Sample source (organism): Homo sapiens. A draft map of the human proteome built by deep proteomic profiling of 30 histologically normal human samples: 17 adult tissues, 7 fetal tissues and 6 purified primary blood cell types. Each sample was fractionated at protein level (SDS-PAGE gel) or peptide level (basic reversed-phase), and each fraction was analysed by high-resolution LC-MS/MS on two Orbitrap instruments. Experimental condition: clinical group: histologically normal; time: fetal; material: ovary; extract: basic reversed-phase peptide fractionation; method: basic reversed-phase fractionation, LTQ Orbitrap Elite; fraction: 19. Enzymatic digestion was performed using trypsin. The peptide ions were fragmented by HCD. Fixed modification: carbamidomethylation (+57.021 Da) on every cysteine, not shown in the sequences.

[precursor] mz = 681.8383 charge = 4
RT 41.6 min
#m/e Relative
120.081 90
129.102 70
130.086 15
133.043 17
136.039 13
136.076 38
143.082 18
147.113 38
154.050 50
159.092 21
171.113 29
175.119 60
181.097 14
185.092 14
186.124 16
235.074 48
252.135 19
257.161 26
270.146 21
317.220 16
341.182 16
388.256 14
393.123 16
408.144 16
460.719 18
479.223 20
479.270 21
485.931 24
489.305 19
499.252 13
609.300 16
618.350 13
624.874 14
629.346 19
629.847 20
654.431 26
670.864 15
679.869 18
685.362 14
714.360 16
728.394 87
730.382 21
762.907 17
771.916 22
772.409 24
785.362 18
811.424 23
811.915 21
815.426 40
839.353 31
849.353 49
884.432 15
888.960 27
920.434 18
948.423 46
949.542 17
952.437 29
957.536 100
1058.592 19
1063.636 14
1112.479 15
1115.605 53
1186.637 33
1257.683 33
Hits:
* SM[Oxidation]WEKGNVFSSPTAAGTPNKETAGLK | 99%
Formula: C118H186N32O40S
Monoisotopic mass: 2723.3225 Da
Share of listed intensity explained: 68%
Cleavages seen: 17 of 25
Species: Homo sapiens
Fragment matches: immonium F = 120.081 | y1-H2O = 129.102 | y1-NH3 = 130.086 | internal AA = 143.082 | y1 = 147.113 | immonium W = 159.092 | internal GL = 171.113 | internal SP = 185.092 | internal KG = 186.124 | b2 = 235.074 | internal PTA-H2O = 252.135 | internal PTA = 270.146 | y3 = 317.220 | internal PTAA = 341.182 | y4 = 388.256 | y9 2+ = 479.270 | y15 3+ = 485.931 | y5 = 489.305 | internal PTAAGT = 499.252 | y6 = 618.350 | y13 2+ = 629.346 | y13 2+ isotope = 629.847 | y14-H2O 2+ = 670.864 | y14 2+ = 679.869 | y15 2+ = 728.394 | y16-H2O 2+ = 762.907 | y16 2+ = 771.916 | b7-CH4SO = 785.362 | y17 2+ = 815.426 | b7 = 849.353 | b8-CH4SO = 884.432 | y18 2+ = 888.960 | a8 = 920.434 | b8 = 948.423 | y9 = 957.536 | y10 = 1058.592 | y11 = 1115.605 | y12 = 1186.637 | y13 = 1257.683